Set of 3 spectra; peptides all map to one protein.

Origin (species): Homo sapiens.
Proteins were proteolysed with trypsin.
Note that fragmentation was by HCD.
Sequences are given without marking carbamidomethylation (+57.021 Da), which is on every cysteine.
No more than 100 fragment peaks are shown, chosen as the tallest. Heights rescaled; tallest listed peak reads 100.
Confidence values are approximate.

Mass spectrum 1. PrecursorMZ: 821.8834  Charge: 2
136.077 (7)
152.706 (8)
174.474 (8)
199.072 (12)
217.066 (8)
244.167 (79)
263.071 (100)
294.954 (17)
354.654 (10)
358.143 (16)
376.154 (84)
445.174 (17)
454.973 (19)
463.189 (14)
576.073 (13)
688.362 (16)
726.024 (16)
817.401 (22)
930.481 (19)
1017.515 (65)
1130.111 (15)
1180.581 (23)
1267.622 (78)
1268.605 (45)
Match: M(+15.99)DLSYSLESIEDPK
Match confidence: secure, 99%
Peak identities: b(2) (263.071); b(3) (376.154); y(2) (244.167); y(11) (1267.622); y(9) (1017.515); y(10) (1180.581); y(7) (817.401); y(8) (930.481); b(4)-H2O (445.174); b(3)-H2O (358.143); y(6) (688.362); b(4) (463.189); b(2)-CH4SO (199.072); imm Y (136.077)

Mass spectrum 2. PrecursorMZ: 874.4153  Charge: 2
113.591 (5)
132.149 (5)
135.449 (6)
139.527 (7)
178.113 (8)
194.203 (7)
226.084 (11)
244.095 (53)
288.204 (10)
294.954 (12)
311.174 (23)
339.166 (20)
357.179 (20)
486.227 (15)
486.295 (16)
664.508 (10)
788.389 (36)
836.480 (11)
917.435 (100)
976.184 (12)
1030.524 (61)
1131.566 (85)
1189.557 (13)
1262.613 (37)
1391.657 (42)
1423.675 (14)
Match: ENIEMTIENQEELR
Match confidence: secure, 99%
Peak identities: y(7) (917.435); y(9) (1131.566); y(8) (1030.524); b(2) (244.095); y(11) (1391.657); y(10) (1262.613); y(6) (788.389); b(3)-H2O (339.166); b(3) (357.179); b(4) (486.227); b(2)-H2O (226.084); y(2) (288.204)

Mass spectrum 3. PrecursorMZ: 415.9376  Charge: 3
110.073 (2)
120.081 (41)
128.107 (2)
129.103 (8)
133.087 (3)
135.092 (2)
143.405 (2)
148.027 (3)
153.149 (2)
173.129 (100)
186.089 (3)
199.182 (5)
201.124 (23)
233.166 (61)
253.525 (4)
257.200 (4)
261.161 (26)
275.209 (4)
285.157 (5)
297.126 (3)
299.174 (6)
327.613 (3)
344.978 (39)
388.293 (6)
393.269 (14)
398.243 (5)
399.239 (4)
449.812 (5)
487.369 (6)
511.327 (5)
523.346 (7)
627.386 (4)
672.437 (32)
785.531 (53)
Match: SLFILGQVIKK
Match confidence: secure, 99%
Peak identities: a(2) (173.129); int. LF-CO (233.166); y(7) (785.531); imm F (120.081); y(6) (672.437); int. LF (261.161); b(2) (201.124); y(7)++ (393.269); y(1)-H2O (129.103); y(9)++ (523.346); int. LGQ (299.174); y(3) (388.293); y(4) (487.369); int. LGQV (398.243); int. GQV (285.157); y(8)++ (449.812); y(2) (275.209); y(2)-H2O (257.200); int. GQ (186.089)

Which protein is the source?
Centromere-associated protein E (CENPE, Q02224).